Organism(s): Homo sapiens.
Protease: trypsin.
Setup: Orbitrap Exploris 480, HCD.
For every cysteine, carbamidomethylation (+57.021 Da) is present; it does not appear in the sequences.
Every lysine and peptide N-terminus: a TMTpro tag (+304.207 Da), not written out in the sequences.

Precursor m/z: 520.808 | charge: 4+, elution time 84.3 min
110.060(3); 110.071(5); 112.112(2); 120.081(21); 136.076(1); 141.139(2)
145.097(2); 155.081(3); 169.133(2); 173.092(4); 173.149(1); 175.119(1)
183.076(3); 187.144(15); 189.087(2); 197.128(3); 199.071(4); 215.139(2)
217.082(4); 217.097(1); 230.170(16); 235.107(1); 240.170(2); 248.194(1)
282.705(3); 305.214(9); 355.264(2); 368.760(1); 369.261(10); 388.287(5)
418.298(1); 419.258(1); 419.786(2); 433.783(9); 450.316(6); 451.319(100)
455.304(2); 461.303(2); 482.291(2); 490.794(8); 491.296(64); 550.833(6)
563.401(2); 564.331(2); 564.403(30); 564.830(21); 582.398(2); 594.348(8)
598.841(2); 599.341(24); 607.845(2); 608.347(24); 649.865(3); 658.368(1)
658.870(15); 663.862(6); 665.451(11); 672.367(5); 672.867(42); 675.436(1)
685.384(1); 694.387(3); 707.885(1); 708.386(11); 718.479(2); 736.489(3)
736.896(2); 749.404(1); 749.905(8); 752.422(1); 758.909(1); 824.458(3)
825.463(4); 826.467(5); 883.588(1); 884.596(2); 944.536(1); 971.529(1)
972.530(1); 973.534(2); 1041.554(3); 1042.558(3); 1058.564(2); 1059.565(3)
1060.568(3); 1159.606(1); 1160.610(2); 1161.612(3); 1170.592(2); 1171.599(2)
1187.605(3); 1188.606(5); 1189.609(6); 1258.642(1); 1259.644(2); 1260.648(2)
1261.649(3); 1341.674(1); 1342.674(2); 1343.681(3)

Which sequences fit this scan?
- KEDFSEATLK: almost certain

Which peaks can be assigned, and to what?
451.319 (y1); 564.403 (y2); 282.705 (y2(2+)); 665.451 (y3); 736.489 (y4); 369.261 (b1(2+)); 433.783 (b2(2+)); 491.296 (b3(2+)); 564.830 (b4(2+)); 608.347 (b5(2+)); 672.867 (b6(2+)); 708.386 (b7(2+)); 758.909 (b8(2+)); 718.479 (y4-H2O); 482.291 (b3-H2O(2+)); 599.341 (b5-H2O(2+)); 663.862 (b6-H2O(2+)); 749.905 (b8-H2O(2+)); 145.097 (int. AT-CO); 155.081 (int. AT-H2O); 173.092 (int. AT); 187.144 (int. TL-CO); 189.087 (int. SE-CO); 197.128 (int. TL-H2O); 199.071 (int. SE-H2O); 215.139 (int. TL); 217.082 (int. SE); 217.097 (int. FS-H2O); 235.107 (int. FS); 120.081 (imm(F)); 305.214 (intact tag)

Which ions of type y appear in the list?
y1, y2, y3 and y4.

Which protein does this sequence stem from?
Quinone oxidoreductase PIG3 (TP53I3, Q53FA7), residues 194 to 203.